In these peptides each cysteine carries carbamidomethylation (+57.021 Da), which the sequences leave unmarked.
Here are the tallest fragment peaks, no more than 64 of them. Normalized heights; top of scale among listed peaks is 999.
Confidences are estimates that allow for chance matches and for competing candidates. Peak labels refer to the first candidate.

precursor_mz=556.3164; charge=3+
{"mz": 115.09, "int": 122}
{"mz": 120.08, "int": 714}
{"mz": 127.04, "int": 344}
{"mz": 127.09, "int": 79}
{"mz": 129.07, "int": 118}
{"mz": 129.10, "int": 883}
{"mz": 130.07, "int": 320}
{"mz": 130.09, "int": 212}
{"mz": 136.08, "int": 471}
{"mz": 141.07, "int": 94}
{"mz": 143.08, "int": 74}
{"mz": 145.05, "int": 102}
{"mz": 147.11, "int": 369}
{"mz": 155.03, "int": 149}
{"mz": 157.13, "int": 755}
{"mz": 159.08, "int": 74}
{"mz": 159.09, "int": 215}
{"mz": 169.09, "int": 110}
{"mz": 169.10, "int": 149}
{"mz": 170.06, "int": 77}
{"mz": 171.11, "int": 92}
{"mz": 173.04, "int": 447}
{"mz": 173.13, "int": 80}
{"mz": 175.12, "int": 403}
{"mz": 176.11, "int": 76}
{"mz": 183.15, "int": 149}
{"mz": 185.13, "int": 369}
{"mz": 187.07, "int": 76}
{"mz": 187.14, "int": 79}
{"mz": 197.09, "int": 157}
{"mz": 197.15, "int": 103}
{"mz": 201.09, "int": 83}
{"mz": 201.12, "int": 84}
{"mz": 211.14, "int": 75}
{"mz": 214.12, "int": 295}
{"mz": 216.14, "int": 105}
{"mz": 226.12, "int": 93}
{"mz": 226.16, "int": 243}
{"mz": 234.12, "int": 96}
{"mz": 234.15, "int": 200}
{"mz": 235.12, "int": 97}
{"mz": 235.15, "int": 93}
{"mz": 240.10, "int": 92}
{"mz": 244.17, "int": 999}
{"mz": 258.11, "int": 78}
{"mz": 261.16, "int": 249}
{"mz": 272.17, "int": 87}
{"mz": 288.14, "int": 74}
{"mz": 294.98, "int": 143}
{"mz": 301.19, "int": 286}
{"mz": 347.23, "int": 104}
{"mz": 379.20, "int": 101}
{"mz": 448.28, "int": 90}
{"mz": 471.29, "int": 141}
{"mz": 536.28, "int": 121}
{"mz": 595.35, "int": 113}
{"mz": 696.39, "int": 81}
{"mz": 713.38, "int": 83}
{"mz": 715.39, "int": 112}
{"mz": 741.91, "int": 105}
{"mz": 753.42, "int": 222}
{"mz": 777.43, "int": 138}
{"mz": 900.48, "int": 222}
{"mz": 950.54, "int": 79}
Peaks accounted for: 129.10 [y1-18] | 130.09 [y1-17] | 147.11 [y1] | 157.13 [a2] | 159.09 [W immonium] | 185.13 [b2] | 226.16 [y2-18] | 244.17 [y2] | 715.39 [y6] | 741.91 [y12^2] | 777.43 [y13^2]
Possible identities:
#1 LAEQQLRLPWSTPK, 90%
Chemical formula: C76H123N21O21 | Calculated monoisotopic mass: 1665.9202 Da | Mass error: +4.3 ppm | Matched intensity: 35% | Cleavages seen: 5 of 13 | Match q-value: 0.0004 | Taxon: Nitrospira moscoviensis | Residues whose order the peaks leave open: E3-L8, P9-T12

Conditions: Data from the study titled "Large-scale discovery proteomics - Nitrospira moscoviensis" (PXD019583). Species: Nitrospira moscoviensis. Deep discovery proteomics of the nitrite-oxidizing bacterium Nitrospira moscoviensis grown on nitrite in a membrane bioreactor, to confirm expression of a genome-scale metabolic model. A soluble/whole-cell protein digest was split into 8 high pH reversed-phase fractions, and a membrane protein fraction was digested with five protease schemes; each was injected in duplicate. Experimental condition: strain: M-1; genome: NZ_CP011801.1; material: cells; medium: NOB mineral salts medium with nitrite; setting: membrane bioreactor, steady state; extract: membrane protein fraction (DDM solubilised). Digested with trypsin. Tandem mass spectra were obtained on Q Exactive.